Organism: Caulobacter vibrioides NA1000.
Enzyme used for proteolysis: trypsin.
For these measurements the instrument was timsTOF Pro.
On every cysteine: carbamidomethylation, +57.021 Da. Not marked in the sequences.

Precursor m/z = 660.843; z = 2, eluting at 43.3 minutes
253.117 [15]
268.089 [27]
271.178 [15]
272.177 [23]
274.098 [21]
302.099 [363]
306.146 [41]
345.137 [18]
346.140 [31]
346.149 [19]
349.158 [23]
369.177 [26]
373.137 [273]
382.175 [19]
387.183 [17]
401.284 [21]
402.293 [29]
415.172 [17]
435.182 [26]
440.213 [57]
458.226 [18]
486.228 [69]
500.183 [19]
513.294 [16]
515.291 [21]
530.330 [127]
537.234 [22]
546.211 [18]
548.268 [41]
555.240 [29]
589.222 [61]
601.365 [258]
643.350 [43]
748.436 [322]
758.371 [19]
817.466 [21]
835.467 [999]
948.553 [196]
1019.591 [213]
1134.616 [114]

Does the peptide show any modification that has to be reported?
No modification to report.

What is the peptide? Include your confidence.
DADAISFAEIIR [firm, 99%]

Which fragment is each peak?
401.28 is y3, 530.33 is y4, 601.37 is y5, 748.44 is y6, 835.47 is y7, 948.55 is y8, 1019.59 is y9, 1134.62 is y10, 302.10 is b3, 373.14 is b4, 271.18 is y2-NH3, 555.24 is b6-H2O, 306.15 is int SFA

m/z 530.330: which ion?
The annotation at m/z 530.330 is y4, which stands for the last 4 residues (EIIR), charge 1+.

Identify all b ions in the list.
b3 and b4.

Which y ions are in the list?
y3, y4, y5, y6, y7, y8, y9 and y10.

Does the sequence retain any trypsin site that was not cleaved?
The peptide contains none.